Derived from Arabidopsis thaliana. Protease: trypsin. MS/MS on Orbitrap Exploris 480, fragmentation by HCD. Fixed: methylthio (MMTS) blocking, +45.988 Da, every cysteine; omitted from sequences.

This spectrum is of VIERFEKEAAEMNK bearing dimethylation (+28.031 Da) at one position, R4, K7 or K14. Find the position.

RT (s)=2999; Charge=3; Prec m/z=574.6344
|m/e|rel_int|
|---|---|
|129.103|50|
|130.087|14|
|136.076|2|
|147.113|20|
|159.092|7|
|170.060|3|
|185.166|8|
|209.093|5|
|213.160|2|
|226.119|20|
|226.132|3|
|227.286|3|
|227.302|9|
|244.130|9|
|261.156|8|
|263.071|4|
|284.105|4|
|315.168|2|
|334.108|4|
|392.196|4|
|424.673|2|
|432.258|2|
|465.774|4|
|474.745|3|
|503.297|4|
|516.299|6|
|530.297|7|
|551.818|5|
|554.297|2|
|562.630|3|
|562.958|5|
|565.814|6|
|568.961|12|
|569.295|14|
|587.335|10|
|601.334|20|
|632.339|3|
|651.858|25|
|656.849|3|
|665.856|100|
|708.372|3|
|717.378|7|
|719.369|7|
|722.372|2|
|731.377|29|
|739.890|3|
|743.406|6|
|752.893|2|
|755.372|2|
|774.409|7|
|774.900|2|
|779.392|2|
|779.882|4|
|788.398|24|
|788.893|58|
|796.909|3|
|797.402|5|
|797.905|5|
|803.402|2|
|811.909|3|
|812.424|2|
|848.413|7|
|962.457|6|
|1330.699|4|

With the modification on K7 there is a fit to y8^2 at 474.745 and b6 at 774.409; with it on R4 there is not. Putting the modification on K7 matches b11^2 at 665.856, b12^2 at 731.377 and b13^2 at 788.398; putting it on K14 does not. The residue carrying it is K7: VIERFEK[Dimethyl]EAAEMNK.

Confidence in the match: 0.90
Assignments:
- b11^2, 665.856
- y1-H2O, 129.103
- b12^2, 731.377
- b13^2, 788.398
- b10^2, 601.334
- y1, 147.113
- parent-NH3^3 iso1, 569.295
- y1-NH3, 130.087
- parent-NH3^3, 568.961
- y2-NH3, 244.130
- a2, 185.166
- y2, 261.156
- b6, 774.409
- b8^2, 530.297
- b9^2, 565.814
- b7^2, 465.774
- b11, 1330.699
- b13-NH3^2, 779.882
- y3, 392.196
- y8^2, 474.745
- b11-H2O^2, 656.849
- y13^2, 811.909
- b12-H2O^2, 722.372
- b2, 213.160
- y12^2, 755.372
- b13-H2O^2, 779.392
- y13-NH3^2, 803.402